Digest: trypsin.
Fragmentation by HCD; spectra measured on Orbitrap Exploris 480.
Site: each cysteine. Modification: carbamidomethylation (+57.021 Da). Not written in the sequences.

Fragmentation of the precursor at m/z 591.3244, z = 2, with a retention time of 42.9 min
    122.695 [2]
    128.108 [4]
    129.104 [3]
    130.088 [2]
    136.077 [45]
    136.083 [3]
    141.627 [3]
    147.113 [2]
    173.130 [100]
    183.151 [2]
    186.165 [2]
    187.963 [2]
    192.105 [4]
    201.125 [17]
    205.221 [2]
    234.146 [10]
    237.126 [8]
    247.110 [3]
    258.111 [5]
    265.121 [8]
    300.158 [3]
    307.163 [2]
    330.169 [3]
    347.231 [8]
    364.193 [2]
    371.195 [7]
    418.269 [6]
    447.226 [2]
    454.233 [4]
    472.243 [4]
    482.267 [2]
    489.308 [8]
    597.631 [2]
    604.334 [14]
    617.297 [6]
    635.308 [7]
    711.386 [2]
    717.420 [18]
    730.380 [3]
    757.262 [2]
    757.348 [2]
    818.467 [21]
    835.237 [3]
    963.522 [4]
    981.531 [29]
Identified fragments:
a2 173.130
Y immonium 136.077
y9 981.531
y8 818.467
y7 717.420
b2 201.125
y6 604.334
y2 234.146
y5 489.308
int YT 265.121
int YT-CO 237.126
y3 347.231
int LDAA 371.195
y4 418.269
int DAA 258.111
y9-H2O 963.522
int LDA 300.158
y1-H2O 129.104
int YT-H2O 247.110
int TLD 330.169
y1 147.113
y9-H2O++ 482.267
b4-H2O 447.226
b3 364.193
y1-NH3 130.088
Sequence: SIYTLDAAISK
Probability correct: 99%
Theoretical neutral mass: 1180.6340 Da; Mass error: +0.2 ppm; Cleavages seen: 9 of 10; Stretches of unproven order: S1-I2